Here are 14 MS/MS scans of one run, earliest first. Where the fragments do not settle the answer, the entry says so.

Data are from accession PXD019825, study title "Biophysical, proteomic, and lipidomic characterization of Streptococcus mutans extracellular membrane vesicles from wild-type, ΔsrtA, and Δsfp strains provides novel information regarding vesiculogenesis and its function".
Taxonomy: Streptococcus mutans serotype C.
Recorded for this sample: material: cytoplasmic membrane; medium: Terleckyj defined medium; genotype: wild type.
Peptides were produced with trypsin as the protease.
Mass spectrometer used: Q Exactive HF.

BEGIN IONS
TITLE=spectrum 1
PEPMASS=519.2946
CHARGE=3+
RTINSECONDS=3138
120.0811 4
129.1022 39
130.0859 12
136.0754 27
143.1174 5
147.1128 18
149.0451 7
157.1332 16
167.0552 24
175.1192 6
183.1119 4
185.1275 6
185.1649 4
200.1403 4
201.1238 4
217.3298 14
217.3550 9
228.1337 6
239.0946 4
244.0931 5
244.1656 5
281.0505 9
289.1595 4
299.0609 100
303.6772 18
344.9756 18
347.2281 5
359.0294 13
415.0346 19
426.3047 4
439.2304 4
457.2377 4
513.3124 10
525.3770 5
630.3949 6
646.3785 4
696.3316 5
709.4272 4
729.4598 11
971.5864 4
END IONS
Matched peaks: 147.1128 -> y1 +K | 630.3949 -> y5 | 729.4598 -> y6 +V | 971.5864 -> y8 +EL | 457.2377 -> b4 | 129.1022 -> y1-H2O | 130.0859 -> y1-NH3 | 439.2304 -> b4-H2O | 696.3316 -> b6-H2O
ID: QTQVQELVQNLKK
Posterior probability: 0.85
Formula: C67H118N20O22; Calculated monoisotopic mass: 1554.8730 Da; Mass error: -7.1 ppm; Bond coverage: 5 of 12; Protein: ABC transporter permease (IGS65_006630, A0AAX1K500)
Further peaks fit a co-eluting peptide: KALIVAANQDALSLK [z=3] - 200.1403 -> b2 | 347.2281 -> y3 | 426.3047 -> b4 | 525.3770 -> b5 | 646.3785 -> y6

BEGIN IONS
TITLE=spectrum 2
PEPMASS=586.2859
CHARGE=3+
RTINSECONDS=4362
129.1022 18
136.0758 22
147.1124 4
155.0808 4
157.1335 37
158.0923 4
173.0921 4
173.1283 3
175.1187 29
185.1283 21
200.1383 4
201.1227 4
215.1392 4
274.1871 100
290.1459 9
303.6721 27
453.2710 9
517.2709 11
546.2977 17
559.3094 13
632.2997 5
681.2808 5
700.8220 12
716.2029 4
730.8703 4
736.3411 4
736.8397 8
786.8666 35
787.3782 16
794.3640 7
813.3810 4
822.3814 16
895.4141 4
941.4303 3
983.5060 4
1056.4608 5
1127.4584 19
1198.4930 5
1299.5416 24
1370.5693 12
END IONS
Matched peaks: nothing assigned
ID: no reliable match

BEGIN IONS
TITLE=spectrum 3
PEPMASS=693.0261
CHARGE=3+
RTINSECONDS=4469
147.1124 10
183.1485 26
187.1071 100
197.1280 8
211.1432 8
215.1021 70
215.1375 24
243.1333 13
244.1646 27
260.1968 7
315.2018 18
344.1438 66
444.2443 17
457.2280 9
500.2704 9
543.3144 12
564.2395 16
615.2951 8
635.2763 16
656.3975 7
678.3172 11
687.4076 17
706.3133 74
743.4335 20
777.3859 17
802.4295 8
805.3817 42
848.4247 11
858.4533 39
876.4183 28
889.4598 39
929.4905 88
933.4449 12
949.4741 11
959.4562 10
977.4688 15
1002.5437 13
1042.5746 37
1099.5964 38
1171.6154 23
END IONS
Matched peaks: nothing assigned
ID: unknown

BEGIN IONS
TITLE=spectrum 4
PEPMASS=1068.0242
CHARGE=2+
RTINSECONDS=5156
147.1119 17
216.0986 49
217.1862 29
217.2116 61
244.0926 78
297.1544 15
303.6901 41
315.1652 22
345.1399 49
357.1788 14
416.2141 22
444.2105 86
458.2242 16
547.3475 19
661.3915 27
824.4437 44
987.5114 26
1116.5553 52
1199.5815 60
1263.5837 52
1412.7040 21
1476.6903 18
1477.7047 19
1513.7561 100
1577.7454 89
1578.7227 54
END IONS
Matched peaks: nothing assigned
ID: no reliable match

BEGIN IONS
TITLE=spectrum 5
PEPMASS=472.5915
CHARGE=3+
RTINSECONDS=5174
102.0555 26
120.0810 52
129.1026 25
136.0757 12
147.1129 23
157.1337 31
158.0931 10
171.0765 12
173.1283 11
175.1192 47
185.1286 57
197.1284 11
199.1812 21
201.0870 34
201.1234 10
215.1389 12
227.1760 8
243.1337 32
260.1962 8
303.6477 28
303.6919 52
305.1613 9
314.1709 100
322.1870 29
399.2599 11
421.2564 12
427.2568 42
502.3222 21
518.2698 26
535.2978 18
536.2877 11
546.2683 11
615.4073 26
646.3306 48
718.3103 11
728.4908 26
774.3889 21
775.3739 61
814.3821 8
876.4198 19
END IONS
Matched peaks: nothing assigned
ID: no peptide assigned

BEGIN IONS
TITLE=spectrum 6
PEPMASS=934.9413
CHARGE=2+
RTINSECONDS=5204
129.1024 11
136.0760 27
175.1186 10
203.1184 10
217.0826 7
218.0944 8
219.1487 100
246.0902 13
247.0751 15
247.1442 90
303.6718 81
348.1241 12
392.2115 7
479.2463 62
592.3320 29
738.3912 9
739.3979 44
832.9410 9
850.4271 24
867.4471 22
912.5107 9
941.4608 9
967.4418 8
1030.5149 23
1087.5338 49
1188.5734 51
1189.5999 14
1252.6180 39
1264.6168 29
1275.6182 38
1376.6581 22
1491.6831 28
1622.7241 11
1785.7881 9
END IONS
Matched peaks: 175.1186 -> y1 +R | 739.3979 -> y6 | 867.4471 -> y7 +Q | 850.4271 -> y7-NH3 | 136.0760 -> Imm-Y
ID: VEYKSHEEQLAENHR
Posterior probability: 0.55

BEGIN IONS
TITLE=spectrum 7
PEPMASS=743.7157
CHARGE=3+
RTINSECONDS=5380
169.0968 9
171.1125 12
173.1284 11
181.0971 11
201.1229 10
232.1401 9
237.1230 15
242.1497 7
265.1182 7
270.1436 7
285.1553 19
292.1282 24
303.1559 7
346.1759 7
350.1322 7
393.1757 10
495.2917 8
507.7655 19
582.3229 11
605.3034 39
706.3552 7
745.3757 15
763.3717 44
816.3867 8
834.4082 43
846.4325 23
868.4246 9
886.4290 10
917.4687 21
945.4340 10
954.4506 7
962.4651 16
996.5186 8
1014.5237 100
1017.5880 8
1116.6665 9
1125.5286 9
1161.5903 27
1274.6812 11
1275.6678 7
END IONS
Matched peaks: 706.3552 -> y12++ | 763.3717 -> y13++ +N | 917.4687 -> b8 | 1274.6812 -> b11 +IFP | 962.4651 -> b17-NH3++
ID: KFEIGENVIFPVTYESSNR
Posterior probability: 0.20
Alternatives: M[+15.9949]TPNKEDYLKIIYELGER as its M+1 isotope, 0.05
Further peaks fit a co-eluting peptide: GINLQEVSYTYQAGTPFEGR [z=3] - 171.1125 -> b2 | 232.1401 -> y2 | 285.1553 -> b3 | 605.3034 -> y5 | 834.4082 -> y8 | 1125.5286 -> y10

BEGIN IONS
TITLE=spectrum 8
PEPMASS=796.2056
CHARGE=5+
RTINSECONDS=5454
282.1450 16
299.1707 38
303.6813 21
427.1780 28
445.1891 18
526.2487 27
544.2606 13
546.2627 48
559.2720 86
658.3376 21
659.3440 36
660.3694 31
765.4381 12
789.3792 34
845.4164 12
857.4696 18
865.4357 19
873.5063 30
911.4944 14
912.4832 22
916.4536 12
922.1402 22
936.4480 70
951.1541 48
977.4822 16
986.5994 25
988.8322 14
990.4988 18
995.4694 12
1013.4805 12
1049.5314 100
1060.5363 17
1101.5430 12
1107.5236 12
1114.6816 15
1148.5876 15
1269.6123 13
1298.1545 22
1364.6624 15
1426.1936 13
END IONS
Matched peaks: nothing assigned
ID: unidentified

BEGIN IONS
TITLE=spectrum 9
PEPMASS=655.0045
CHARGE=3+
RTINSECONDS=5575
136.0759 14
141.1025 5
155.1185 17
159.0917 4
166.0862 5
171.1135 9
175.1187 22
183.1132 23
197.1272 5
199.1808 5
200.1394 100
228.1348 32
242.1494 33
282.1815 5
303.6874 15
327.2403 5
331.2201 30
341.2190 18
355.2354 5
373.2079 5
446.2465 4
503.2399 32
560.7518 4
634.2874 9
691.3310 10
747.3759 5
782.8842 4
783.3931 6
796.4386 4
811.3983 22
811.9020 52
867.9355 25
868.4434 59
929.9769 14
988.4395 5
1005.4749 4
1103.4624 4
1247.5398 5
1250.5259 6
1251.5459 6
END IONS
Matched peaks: nothing assigned
ID: unassigned

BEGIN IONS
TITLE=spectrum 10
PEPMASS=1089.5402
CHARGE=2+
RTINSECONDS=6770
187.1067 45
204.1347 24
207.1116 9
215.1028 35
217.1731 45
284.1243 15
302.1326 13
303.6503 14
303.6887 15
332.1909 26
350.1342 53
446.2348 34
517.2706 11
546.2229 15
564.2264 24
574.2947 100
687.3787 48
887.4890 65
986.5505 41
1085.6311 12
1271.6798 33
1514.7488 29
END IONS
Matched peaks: nothing assigned
ID: no reliable match

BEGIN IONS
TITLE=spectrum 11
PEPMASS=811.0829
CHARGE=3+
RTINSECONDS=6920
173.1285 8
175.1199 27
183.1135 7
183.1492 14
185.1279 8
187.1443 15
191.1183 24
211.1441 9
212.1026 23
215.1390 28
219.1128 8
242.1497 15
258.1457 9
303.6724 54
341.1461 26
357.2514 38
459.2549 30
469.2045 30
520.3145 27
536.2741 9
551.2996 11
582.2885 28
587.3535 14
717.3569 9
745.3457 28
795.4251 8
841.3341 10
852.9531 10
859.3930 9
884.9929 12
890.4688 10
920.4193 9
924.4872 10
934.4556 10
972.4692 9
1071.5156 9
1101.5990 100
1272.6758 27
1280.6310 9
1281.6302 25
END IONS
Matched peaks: nothing assigned
ID: no peptide assigned

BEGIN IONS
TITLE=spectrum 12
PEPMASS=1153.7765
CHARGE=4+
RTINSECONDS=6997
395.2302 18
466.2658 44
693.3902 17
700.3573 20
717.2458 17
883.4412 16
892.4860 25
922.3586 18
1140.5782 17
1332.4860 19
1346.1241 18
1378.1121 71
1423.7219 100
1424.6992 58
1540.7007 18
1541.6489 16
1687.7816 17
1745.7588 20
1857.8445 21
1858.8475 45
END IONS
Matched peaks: nothing assigned
ID: no confident match

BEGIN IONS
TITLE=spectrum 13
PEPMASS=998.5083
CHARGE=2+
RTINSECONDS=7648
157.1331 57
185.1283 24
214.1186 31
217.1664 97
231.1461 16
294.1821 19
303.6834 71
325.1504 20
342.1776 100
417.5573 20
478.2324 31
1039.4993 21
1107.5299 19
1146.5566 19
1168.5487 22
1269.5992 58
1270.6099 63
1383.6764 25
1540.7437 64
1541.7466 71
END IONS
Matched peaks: nothing assigned
ID: no reliable match

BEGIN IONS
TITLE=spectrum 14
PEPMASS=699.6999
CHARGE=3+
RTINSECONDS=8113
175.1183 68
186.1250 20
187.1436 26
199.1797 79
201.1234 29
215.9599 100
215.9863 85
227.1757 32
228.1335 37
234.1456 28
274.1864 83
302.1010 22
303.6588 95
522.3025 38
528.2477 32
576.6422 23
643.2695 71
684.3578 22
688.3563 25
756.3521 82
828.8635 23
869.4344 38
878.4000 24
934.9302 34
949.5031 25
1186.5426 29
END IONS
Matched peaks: nothing assigned
ID: unknown